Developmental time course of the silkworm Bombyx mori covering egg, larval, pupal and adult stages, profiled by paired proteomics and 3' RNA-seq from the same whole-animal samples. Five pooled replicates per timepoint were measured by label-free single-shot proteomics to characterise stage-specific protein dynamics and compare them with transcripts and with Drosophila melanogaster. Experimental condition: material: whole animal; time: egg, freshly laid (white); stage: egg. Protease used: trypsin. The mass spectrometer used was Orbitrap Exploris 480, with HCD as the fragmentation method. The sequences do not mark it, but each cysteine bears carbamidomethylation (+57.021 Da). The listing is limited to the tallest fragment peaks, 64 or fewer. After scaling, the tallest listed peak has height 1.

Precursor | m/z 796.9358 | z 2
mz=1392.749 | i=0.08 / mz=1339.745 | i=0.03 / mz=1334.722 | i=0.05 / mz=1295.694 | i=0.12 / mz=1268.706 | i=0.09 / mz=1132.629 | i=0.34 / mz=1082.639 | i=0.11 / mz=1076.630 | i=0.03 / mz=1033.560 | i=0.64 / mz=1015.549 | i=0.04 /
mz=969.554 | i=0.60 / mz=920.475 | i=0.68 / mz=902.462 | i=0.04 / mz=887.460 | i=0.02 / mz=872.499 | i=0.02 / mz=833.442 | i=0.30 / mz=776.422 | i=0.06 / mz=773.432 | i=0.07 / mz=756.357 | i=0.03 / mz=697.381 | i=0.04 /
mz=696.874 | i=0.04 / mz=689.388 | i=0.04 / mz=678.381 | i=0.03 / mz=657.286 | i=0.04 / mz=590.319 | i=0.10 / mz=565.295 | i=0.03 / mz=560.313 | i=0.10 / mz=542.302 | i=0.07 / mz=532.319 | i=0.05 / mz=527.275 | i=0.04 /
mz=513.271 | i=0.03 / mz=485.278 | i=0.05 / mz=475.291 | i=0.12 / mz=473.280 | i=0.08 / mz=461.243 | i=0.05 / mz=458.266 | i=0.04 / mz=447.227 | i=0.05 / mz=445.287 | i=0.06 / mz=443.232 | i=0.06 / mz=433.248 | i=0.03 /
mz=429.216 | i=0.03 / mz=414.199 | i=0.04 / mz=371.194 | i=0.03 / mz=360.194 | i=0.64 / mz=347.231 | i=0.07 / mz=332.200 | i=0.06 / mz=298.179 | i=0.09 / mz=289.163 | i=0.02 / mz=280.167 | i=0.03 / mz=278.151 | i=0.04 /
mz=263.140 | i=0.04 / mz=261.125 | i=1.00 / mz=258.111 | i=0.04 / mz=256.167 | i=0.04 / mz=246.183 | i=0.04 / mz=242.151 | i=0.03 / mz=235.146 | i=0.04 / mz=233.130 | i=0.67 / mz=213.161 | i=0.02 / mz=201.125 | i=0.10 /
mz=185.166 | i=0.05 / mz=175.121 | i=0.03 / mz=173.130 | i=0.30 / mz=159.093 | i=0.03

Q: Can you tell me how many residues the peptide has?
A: 15 residues long.

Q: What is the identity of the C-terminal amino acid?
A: Lysine, K.

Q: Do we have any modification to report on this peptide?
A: No modification to report.

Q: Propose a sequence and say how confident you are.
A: SLPYVISGSVDQTVK
Confidence: 99%

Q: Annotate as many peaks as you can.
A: [(173.130, "a2"), (185.166, "internal VI-CO"), (201.125, "b2"), (213.161, "internal VI"), (233.130, "internal PY-CO"), (235.146, "internal YV-CO"), (246.183, "y2"), (261.125, "internal PY"), (263.140, "internal YV"), (280.167, "b3-H2O"), (298.179, "b3"), (347.231, "y3"), (360.194, "internal PYV"), (433.248, "a4"), (443.232, "b4-H2O"), (458.266, "y4-NH3"), (461.243, "b4"), (473.280, "internal LPYV"), (475.291, "y4"), (532.319, "a5"), (542.302, "b5-H2O"), (560.313, "b5"), (590.319, "y5"), (689.388, "y6"), (696.874, "y13++"), (697.381, "y13++ iso1"), (776.422, "y7"), (833.442, "y8"), (902.462, "y9-H2O"), (920.475, "y9"), (1015.549, "y10-H2O"), (1033.560, "y10"), (1132.629, "y11"), (1295.694, "y12"), (1392.749, "y13")]

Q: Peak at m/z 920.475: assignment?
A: The ion y9 gives the peak at m/z 920.475; it corresponds to the last 9 residues (SGSVDQTVK), charge 1+.